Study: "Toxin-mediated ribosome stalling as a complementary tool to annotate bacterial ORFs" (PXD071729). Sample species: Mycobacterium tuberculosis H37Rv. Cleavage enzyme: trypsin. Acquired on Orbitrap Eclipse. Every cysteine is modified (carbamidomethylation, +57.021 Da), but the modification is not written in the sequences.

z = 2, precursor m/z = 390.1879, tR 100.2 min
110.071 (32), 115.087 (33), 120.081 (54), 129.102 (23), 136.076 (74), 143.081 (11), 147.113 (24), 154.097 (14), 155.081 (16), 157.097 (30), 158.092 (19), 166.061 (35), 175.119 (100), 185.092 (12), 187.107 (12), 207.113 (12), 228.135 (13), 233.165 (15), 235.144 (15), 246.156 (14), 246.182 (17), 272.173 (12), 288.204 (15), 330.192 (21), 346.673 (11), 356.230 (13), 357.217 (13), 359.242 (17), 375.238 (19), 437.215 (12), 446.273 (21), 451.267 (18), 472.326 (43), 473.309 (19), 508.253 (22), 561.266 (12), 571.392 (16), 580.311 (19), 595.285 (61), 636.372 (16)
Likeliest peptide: SPSAFDR (prob. 99%)
Mods: none; Mass error: +0.4 ppm; Intensity explained: 34%; Bonds covered: 5 of 6; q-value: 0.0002; Protein match: Neutral ceramidase (Rv0669c, O06769); Position in protein: 160-166; Organism: Mycobacterium tuberculosis; Observed mass: 778.361 Da; Residues the ladder does not order: F5-D6
Marked peaks: 120.081 is imm(F) | 157.097 is a2 | 158.092 is y1-NH3 | 175.119 is y1 | 185.092 is b2 | 346.673 is y6^2 | 437.215 is y3 | 508.253 is y4 | 595.285 is y5